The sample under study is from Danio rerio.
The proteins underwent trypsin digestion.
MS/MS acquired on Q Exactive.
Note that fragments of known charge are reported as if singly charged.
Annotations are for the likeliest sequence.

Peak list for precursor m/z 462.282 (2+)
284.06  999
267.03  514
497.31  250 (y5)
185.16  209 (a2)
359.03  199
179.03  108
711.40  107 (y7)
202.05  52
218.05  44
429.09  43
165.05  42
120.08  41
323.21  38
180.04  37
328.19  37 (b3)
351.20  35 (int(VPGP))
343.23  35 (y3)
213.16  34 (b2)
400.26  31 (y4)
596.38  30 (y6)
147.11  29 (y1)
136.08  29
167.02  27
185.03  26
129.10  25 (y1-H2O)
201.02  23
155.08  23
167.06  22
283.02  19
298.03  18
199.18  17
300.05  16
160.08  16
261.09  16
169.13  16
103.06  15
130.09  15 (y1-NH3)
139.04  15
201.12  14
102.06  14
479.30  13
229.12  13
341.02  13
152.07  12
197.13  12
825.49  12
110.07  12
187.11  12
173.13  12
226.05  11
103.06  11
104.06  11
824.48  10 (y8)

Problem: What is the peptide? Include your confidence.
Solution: VIDVPGPVK (confidence 99%)

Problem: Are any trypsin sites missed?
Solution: No site was missed.

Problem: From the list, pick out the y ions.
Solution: y1, y3, y4, y5, y6, y7 and y8.

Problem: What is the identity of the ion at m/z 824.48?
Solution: The peak at m/z 824.48 belongs to y8, i.e. the last 8 residues (IDVPGPVK), charge 1+.

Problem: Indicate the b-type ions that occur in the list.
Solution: b2 and b3.